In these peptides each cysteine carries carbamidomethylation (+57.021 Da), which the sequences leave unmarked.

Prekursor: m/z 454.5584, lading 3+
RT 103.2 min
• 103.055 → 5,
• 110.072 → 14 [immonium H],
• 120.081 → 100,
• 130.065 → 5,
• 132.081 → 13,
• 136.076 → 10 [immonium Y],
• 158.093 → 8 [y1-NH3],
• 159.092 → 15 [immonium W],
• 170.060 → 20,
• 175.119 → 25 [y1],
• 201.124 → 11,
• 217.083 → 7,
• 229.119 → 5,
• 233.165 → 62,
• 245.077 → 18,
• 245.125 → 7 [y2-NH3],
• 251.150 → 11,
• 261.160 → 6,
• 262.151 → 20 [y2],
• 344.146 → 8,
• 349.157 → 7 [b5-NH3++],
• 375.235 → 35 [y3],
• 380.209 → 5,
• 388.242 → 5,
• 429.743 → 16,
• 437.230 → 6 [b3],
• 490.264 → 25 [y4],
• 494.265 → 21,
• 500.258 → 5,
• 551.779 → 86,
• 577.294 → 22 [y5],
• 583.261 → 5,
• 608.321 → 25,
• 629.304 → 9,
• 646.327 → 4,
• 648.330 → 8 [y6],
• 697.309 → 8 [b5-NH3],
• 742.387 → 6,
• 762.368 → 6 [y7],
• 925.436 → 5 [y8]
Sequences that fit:
- WLHYNASDLSR	secure, 99%
Precursor error: +0.7 ppm
Share of listed intensity explained: 33%
Protein's organism: Helicobacter pylori
Order not shown by the fragments: W1-H3

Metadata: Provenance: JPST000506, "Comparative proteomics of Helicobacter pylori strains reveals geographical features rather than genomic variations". Sample conditions: organism: Helicobacter pylori. The protease used was trypsin.